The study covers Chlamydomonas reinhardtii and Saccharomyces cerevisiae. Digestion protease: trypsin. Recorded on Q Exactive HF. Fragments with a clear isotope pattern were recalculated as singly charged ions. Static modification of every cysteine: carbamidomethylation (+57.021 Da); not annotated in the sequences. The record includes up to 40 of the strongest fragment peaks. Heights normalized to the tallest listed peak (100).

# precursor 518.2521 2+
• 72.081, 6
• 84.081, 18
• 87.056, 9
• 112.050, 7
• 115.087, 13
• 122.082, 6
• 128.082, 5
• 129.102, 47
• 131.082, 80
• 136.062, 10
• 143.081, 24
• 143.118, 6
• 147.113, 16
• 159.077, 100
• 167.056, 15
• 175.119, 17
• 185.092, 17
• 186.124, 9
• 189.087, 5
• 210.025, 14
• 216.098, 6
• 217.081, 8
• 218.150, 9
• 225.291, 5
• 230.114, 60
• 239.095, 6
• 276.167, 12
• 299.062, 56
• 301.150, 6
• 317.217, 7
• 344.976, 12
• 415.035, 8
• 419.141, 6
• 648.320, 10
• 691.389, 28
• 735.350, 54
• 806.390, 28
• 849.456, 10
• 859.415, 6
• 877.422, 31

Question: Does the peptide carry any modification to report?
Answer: No modifications to list.

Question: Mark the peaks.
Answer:
147.11: y1 +K
218.15: y2 +A
317.22: y3 +V
648.32: y6 +ESD
735.35: y7 +S
806.39: y8 +A
877.42: y9 +A
159.08: b2 +SA
230.11: b3 +A
301.15: b4 +A
129.10: y1-18
859.42: y9-18
131.08: a2
115.09: internal AA-28
143.08: internal AA
189.09: internal SE-28
217.08: internal SE
419.14: internal SESD
72.08: Imm-V
84.08: Imm-K-17

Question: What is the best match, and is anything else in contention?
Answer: SAAASESDVAK
P(correct): 99%

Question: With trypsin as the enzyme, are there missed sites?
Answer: None.

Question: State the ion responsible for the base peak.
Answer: m/z 159.077 is assigned as b2, that is, the first 2 residues (SA), charge 1+.

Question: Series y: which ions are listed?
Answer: y1, y2, y3, y6, y7, y8 and y9.